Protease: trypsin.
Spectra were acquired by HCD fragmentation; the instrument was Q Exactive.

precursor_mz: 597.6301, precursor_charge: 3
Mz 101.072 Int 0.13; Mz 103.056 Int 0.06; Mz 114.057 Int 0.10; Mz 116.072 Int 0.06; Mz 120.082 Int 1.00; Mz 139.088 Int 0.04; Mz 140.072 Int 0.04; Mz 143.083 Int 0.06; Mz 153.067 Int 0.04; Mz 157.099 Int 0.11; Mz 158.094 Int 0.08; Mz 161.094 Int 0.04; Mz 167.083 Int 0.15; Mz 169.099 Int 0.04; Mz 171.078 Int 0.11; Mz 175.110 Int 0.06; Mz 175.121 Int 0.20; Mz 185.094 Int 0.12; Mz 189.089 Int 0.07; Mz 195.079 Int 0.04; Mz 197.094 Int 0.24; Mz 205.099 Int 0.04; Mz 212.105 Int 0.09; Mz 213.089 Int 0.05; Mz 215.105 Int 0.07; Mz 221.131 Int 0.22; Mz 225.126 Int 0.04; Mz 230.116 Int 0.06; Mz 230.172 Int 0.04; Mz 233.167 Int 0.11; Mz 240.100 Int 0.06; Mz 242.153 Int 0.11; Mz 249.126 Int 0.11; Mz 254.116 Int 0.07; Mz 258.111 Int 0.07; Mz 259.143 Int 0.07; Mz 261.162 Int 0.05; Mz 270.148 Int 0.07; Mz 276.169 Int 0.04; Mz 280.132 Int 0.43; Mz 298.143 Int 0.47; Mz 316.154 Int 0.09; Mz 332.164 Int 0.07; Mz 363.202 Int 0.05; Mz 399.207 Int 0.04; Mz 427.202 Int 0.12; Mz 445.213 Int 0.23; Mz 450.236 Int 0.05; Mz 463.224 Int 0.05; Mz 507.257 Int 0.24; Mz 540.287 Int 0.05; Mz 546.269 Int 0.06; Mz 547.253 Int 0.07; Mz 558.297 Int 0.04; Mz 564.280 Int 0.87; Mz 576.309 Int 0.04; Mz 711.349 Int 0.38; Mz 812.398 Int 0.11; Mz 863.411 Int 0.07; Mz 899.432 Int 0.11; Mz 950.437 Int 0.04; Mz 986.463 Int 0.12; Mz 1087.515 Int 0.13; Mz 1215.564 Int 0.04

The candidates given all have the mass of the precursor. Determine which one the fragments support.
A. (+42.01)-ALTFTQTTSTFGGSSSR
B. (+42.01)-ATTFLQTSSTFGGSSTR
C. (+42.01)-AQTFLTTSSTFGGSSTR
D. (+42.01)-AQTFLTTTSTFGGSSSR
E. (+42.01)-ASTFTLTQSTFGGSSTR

Choice B ((+42.01)-ATTFLQTSSTFGGSSTR).

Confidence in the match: 0.99
Interpreted peaks: y1 (175.121) | y2 (276.169) | y3 (363.202) | y4 (450.236) | y5 (507.257) | y6 (564.280) | y7 (711.349) | y8 (812.398) | y9 (899.432) | y10 (986.463) | y11 (1087.515) | y12 (1215.564) | b1 (114.057) | b2 (215.105) | b3 (316.154) | b4 (463.224) | b5 (576.309) | y1-NH3 (158.094) | y2-NH3 (259.143) | y6-H2O (546.269) | y6-NH3 (547.253) | b2-H2O (197.094) | b3-H2O (298.143) | b4-H2O (445.213) | b5-H2O (558.297) | int TS-CO (161.094) | int TS-H2O (171.078) | int TS (189.089) | int FG (205.099) | int QT-H2O (212.105) | int TF-CO (221.131) | int QT (230.116) | int FL-CO (233.167) | int LQ (242.153) | int TF (249.126) | int FL (261.162) | Imm-Q (101.072) | Imm-F (120.082)